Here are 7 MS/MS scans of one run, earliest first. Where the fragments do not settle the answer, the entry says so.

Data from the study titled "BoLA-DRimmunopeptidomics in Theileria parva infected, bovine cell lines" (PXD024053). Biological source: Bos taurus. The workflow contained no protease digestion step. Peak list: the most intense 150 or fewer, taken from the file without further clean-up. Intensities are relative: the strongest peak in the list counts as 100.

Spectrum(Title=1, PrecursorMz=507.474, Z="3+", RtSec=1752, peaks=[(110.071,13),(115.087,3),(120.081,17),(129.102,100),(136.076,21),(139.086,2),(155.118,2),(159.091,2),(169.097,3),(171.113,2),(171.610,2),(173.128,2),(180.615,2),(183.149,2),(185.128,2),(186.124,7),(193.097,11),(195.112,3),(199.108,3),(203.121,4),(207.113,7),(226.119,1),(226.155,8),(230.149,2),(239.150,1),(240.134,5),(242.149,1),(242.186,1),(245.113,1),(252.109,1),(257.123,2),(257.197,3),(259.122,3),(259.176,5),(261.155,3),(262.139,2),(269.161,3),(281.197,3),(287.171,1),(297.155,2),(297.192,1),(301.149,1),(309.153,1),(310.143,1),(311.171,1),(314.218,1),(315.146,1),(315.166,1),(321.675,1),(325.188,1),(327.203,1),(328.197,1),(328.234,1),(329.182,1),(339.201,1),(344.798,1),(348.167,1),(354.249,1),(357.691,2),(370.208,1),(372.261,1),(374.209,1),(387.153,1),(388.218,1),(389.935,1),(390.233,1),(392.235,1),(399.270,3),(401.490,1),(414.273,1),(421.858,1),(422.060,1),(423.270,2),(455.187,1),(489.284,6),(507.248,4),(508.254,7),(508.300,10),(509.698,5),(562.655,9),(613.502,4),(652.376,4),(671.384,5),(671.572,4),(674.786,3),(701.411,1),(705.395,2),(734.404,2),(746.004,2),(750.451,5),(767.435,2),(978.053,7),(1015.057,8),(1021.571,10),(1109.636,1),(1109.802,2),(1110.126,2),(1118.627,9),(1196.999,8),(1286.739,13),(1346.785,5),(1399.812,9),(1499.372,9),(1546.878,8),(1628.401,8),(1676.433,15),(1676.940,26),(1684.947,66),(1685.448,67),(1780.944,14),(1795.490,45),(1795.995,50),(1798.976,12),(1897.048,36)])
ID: no reliable match

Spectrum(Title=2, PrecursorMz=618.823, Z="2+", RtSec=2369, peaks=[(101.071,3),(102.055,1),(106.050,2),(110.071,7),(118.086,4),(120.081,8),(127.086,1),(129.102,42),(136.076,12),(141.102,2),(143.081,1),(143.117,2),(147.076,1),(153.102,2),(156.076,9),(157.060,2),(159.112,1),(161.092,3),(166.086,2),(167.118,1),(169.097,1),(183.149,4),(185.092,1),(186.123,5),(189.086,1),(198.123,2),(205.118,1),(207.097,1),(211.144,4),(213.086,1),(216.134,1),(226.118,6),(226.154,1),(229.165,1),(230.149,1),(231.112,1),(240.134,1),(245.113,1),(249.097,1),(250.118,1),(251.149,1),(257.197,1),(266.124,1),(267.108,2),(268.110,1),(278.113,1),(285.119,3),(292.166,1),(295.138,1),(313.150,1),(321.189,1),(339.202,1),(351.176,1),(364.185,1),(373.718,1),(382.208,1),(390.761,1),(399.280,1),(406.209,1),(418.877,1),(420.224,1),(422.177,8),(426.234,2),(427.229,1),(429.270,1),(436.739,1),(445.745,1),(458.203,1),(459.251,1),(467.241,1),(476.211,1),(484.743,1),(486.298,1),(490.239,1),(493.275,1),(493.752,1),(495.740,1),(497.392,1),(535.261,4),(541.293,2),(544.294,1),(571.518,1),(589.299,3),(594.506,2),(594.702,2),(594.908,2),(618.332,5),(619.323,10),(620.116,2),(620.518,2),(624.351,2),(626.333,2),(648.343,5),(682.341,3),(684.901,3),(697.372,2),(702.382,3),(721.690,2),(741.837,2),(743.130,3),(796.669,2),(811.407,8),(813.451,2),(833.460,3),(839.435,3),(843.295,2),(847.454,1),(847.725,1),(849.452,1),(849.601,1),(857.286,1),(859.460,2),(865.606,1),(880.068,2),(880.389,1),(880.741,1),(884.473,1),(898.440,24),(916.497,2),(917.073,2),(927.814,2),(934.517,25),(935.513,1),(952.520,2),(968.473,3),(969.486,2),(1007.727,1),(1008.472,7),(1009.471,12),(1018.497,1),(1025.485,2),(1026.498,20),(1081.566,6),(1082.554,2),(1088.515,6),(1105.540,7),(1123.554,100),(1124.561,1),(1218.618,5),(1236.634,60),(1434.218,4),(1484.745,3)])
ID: LPQSYLIHEH
Certainty: 99%
Runners-up: -
Chemical formula: C57H85N15O16; Backbone bonds with an ion: 9 of 9; Residues the ladder does not order: none
Ion assignments:
imm Q 101.071
imm E 102.055
imm H 110.071
imm Y 136.076
y1+ 156.076
a2+ 183.149
internal-PQ-CO 198.123
b2+ 211.144
internal-PQ 226.118
internal-IH 251.149
y2-H2O+ 267.108
y2-H2O+ 13C 268.110
y2+ 285.119
internal-PQS-H2O 295.138
internal-PQS 313.150
b3-H2O+ 321.189
b3+ 339.202
internal-SYL 364.185
y6++ 406.209
y3+ 422.177
b4+ 426.234
internal-PQSY 476.211
internal-LIHE 493.275
y4+ 535.261
b5+ 589.299
y5+ 648.343
b6+ 702.382
y6+ 811.407
y7+ 898.440
b8-H2O+ 934.517
b8-H2O+ 13C 935.513
b8+ 952.520
y8-NH3+ 1009.471
y8+ 1026.498
b9+ 1081.566
y9-H2O+ 1105.540
y9+ 1123.554
y9+ 13C 1124.561
parent+ 1236.634

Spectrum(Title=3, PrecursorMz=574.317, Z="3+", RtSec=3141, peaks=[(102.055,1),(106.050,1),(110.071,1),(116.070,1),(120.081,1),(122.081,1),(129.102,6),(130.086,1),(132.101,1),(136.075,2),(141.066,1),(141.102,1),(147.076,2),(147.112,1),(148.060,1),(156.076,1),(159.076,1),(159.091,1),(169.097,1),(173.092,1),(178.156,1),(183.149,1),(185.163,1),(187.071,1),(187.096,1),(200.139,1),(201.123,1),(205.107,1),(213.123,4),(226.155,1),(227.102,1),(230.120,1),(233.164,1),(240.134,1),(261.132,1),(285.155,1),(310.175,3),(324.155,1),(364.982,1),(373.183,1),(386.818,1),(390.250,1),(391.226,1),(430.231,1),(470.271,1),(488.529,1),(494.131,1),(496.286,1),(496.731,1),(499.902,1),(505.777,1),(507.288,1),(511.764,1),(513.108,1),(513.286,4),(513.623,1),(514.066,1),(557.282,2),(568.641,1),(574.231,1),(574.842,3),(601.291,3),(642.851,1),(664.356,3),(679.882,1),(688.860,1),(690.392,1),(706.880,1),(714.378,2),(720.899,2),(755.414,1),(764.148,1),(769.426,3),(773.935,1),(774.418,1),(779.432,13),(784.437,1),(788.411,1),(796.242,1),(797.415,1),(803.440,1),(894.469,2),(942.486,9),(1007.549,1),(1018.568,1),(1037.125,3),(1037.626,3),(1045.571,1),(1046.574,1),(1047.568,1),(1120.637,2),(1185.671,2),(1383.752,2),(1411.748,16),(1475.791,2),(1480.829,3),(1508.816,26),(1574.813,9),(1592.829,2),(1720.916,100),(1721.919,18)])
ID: RSEIDLLDIRAEYK
Certainty: 90%
Runners-up: -
Chemical formula: C75H125N21O25; Backbone bonds with an ion: 7 of 13; Residues the ladder does not order: R1-E3, I4-D5, I9-E12
Ion assignments:
imm E 102.055
y1-H2O+ 129.102
y1-NH3+ 130.086
imm Y 136.075
y2-NH3++ 147.076
y1+ 147.112
b3++ 187.096
y2+ 310.175
b3+ 373.183
internal-IRAE 470.271
parent-NH3+++ 568.641
b5+ 601.291
b6+ 714.378
y6+ 779.432
y7+ 894.469
b8+ 942.486
y8+ 1007.549
y9+ 1120.637
a12+ 1383.752
b12+ 1411.748
b13+ 1574.813
parent+ 1720.916
parent+ 13C 1721.919

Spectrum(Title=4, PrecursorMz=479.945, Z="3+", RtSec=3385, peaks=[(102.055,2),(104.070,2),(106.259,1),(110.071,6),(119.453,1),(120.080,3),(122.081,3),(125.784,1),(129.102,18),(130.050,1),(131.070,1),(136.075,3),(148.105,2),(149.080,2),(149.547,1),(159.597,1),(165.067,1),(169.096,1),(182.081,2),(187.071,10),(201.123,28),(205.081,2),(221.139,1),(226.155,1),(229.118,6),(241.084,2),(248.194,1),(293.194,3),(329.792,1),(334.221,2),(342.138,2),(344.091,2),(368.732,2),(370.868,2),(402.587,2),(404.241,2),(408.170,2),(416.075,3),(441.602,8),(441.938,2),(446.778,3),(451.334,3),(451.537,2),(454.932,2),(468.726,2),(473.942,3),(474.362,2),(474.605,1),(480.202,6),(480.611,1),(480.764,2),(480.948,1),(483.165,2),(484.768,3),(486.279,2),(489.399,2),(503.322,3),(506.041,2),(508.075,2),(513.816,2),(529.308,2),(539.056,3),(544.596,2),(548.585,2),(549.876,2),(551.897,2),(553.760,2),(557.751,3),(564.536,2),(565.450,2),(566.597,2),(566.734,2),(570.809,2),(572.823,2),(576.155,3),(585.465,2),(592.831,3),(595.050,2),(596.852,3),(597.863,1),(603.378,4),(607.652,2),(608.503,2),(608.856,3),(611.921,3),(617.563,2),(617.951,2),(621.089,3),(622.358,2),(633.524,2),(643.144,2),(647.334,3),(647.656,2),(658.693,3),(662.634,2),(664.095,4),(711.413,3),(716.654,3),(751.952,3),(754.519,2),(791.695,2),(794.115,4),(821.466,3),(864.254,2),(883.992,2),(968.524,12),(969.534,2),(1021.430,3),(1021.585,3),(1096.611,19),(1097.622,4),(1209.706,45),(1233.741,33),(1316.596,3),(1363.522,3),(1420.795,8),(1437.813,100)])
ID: DLLKFIRPLHEG
Certainty: 90%
Runners-up: -
Chemical formula: C67H108N18O17; Backbone bonds with an ion: 7 of 11; Residues the ladder does not order: I6-L9, E11-G12
Ion assignments:
imm E 102.055
imm H 110.071
imm F 120.080
y2-H2O+ 187.071
a2+ 201.123
y2+ 205.081
b2+ 229.118
y3+ 342.138
y11+++ 441.602
y11+++ 13C 441.938
parent-H2O+++ 473.942
y8++ 484.768
b10-NH3++ 608.856
y7+ 821.466
y8+ 968.524
y8+ 13C 969.534
y9+ 1096.611
y9+ 13C 1097.622
y10+ 1209.706
b10+ 1233.741
parent+ 1437.813

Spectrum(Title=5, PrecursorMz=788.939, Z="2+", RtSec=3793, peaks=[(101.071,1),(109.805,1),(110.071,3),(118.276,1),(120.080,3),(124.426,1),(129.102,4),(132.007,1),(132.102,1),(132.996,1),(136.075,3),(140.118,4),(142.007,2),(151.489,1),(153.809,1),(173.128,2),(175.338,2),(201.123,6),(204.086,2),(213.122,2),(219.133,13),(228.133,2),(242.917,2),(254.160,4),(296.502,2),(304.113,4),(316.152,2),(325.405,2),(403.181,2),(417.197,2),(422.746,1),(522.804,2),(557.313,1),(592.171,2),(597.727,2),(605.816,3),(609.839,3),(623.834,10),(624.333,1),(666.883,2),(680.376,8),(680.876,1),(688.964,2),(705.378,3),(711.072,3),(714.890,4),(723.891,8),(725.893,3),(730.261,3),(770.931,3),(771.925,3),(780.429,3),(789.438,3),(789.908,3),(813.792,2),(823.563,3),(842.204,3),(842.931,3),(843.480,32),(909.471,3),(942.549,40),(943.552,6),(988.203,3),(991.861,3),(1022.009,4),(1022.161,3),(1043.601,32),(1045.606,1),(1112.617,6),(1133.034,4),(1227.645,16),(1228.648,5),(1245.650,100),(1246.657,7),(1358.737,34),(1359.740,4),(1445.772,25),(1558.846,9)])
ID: RPPGPPLQVTSDLSL
Certainty: 98%
Runners-up: -
Chemical formula: C70H117N19O22; Backbone bonds with an ion: 7 of 14; Residues the ladder does not order: R1-P2, P3-Q8, S11-D12
Ion assignments:
imm Q 101.071
y1+ 132.102
y2-H2O+ 201.123
y2+ 219.133
internal-QV 228.133
b2+ 254.160
internal-TSD 304.113
internal-SDL 316.152
internal-VTSD 403.181
internal-TSDL 417.197
parent-NH3++ 780.429
b8+ 843.480
b9+ 942.549
b9+ 13C 943.552
b10+ 1043.601
b11-H2O+ 1112.617
b12-H2O+ 1227.645
b12-H2O+ 13C 1228.648
b12+ 1245.650
b12+ 13C 1246.657
b13+ 1358.737
b13+ 13C 1359.740
b14+ 1445.772

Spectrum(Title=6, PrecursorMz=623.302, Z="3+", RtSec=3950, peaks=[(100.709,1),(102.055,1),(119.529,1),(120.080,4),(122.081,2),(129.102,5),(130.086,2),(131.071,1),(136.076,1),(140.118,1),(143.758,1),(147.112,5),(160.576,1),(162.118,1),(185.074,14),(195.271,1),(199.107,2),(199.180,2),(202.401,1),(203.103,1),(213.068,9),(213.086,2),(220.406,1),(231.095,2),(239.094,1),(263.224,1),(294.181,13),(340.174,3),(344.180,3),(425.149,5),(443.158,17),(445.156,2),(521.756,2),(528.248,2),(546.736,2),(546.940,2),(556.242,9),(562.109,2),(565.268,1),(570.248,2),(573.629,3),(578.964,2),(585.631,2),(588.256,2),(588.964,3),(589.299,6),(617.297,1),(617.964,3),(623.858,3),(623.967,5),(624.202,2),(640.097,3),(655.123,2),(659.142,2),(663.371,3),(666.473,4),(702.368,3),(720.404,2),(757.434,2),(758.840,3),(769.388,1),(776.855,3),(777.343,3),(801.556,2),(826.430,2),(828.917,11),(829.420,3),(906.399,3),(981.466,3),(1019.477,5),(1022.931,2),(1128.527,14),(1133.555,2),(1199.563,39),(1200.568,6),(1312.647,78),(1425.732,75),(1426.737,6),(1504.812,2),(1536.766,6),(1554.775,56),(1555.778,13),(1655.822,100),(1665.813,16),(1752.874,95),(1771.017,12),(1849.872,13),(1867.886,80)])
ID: TTYYYSVRVFAGQEPS
Certainty: 35%
Runners-up: -
Ion assignments:
imm E 102.055
imm F 120.080
imm Y 136.076
b2+ 203.103
y6-H2O+ 570.248
y6+ 588.256
parent-H2O+++ 617.297
b9+ 1133.555
b13+ 1536.766
b14+ 1665.813
parent+ 1867.886

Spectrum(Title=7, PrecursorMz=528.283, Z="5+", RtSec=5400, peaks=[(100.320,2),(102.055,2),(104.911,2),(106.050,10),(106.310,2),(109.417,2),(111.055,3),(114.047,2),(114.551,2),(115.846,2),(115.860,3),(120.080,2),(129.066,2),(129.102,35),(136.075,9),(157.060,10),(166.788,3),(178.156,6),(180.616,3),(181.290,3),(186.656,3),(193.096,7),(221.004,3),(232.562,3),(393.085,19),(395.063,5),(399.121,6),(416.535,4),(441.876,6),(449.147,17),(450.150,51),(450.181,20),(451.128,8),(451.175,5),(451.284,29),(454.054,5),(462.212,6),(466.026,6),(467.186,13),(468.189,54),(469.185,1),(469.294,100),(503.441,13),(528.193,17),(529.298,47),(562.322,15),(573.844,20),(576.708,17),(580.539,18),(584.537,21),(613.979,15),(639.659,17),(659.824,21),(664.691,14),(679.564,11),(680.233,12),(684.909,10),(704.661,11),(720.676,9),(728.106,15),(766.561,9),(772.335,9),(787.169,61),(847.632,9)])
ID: no peptide assigned